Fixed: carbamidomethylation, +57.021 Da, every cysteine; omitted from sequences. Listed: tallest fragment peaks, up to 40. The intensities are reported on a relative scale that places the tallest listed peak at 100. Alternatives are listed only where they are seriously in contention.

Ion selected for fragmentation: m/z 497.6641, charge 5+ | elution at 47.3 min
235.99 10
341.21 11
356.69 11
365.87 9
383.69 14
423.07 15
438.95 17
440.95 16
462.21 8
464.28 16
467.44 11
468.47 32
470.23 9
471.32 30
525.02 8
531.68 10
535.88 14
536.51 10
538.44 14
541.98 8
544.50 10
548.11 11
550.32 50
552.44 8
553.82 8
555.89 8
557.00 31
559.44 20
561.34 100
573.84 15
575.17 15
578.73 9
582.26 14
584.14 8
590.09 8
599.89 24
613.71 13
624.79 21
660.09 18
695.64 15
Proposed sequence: DKTTVRCPHAATAAKMAERITR
ID confidence: probable, 90%
Modified residues: only the fixed ones; Formula: C102H178N36O32S2; Explained intensity: 11%; Cleavages seen: 5 of 21; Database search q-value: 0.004; From protein: Chorismate synthase (SPCC1223.14, O74413); Organism: Schizosaccharomyces pombe; Observed mass: 2483.284 Da
Marked peaks:
660.09 → y12++
438.95 → y7++
695.64 → y13++
538.44 → y9++
541.98 → y15+++

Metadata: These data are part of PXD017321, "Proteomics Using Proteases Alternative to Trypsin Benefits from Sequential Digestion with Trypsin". The origin of the sample is Schizosaccharomyces pombe OY26. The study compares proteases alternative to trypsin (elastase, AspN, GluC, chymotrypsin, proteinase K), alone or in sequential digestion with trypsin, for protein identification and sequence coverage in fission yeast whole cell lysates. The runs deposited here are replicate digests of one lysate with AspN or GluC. Conditions of this sample: strain: oy26; material: whole cell lysate; extract: in-gel digest with AspN. The sample was digested using Asp-N. For these measurements the instrument was LTQ Orbitrap Elite and fragmentation was done by CID. Fragment masses are of low resolution, good to about 0.5 m/z.